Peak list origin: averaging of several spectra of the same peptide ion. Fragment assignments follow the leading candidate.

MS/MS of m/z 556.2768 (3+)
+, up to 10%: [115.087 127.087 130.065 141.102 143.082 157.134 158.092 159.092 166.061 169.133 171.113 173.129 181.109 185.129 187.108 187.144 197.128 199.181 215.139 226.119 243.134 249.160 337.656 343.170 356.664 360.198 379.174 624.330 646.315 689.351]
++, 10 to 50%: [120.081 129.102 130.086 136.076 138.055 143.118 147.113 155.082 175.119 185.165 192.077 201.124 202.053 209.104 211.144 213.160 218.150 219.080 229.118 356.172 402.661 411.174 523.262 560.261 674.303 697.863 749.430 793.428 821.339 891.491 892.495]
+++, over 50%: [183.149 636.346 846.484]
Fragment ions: 120.081 = imm(F) | 136.076 = imm(Y) | 158.092 = y1-NH3 | 175.119 = y1 | 181.109 = a2 | 183.149 = PI-CO internal | 209.104 = b2 | 211.144 = PI internal | 337.656 = b6^2 | 343.170 = y3-NH3 | 356.172 = b3 | 360.198 = y3 | 402.661 = b7-NH3^2 | 411.174 = b7^2 | 523.262 = y4 | 560.261 = b5 | 636.346 = y5 | 646.315 = a6 | 674.303 = b6 | 749.430 = y6 | 821.339 = b7 | 846.484 = y7
Candidate peptides:
#1 AHFGFNM(+15.99)PILYNAR (confidence 0.99)
Elemental formula: C77H111N21O19S
Calculated mass: 1665.8086 Da
Matched intensity: 53%
Bonds covered: 10 of 13
Protein: Glyoxylate/hydroxypyruvate reductase B (ghrB, P37666)
Location: 164-177
Organism: Escherichia coli

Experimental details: This sample is of Escherichia coli origin. Fragmented using HCD.